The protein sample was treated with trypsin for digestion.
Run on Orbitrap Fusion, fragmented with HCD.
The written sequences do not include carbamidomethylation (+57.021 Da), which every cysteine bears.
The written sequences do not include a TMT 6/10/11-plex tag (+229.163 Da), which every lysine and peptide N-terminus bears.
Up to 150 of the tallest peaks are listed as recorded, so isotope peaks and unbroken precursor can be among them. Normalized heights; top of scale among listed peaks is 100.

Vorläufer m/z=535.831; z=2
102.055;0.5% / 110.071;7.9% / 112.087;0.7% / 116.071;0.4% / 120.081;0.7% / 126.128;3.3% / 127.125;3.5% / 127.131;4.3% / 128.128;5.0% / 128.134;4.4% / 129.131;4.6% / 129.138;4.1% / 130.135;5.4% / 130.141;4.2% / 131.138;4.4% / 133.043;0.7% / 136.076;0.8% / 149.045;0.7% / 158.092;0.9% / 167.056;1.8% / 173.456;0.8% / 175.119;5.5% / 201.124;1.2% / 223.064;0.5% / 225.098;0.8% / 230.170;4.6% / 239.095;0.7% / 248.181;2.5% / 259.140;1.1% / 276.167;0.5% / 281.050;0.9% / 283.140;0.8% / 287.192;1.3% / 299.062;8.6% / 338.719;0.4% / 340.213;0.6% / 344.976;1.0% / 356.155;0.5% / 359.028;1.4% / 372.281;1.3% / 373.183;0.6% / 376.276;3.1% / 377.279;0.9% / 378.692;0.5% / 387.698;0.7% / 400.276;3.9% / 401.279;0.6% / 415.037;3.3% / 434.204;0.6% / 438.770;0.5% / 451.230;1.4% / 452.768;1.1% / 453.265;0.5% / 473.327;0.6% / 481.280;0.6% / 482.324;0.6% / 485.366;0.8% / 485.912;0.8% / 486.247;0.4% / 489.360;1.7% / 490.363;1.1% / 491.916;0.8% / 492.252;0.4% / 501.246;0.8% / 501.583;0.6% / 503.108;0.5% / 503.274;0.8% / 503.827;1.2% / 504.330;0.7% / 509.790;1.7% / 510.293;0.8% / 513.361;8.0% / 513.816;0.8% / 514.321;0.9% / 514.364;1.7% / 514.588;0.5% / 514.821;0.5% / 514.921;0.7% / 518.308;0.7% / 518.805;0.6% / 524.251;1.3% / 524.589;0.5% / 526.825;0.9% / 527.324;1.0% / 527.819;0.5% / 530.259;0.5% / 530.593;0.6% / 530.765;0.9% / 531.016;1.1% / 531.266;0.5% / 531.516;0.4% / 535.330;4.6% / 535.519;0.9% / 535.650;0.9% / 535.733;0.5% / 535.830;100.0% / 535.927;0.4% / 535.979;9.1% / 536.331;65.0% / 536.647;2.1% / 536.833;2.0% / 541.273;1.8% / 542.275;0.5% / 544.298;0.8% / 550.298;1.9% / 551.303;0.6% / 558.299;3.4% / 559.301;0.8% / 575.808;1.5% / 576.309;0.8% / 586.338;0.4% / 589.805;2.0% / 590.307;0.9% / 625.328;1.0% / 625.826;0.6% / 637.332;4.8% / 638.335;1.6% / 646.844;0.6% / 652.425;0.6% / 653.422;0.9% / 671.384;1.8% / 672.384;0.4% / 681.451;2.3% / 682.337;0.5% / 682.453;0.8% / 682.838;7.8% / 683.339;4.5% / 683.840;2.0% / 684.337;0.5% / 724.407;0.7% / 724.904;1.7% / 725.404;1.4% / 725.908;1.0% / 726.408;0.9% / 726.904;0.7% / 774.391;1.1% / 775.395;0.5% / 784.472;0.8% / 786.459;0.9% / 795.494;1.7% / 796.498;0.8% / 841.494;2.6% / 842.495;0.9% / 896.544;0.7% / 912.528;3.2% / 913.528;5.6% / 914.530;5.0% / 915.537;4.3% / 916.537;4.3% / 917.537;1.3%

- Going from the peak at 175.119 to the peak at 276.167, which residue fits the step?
  That is a gap of 101.048, so it matches threonine (T) (residue mass 101.048).

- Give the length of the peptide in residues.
  It contains 8 residues.

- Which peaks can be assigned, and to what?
  y(1) (175.119); y(2) (276.167); y(5) (558.299); y(6) (671.384); y(7) (784.472); b(1) (287.192); b(2) (400.276); b(3) (513.361); b(5) (681.451); b(6) (795.494); b(7) (896.544); y(1)-NH3 (158.092); y(2)-NH3 (259.140); y(3)-NH3 (373.183); y(5)-NH3 (541.273); a(2) (372.281); a(3) (485.366); prec-H2O²⁺ (526.825); prec²⁺ (535.830); int PAN (283.140); immonium R-NH3 (112.087); whole tag (230.170); reporter ion (126.128); reporter ion (127.125); reporter ion (127.131); reporter ion (128.128); reporter ion (128.134); reporter ion (129.131); reporter ion (129.138); reporter ion (130.135); reporter ion (130.141); reporter ion (131.138); b(2) iso1 (401.279); b(3) iso1 (514.364); prec-H2O²⁺ iso1 (527.324); prec²⁺ iso1 (536.331); prec²⁺ iso2 (536.833); y(5)-NH3 iso1 (542.275); y(5) iso1 (559.301); y(6) iso1 (672.384); b(5) iso1 (682.453); b(6) iso1 (796.498)

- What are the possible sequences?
  GIIPANTR
Reliability: very high
Competing matches: none

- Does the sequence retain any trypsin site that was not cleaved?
  No site was missed.

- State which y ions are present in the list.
  y1, y2, y5, y6 and y7.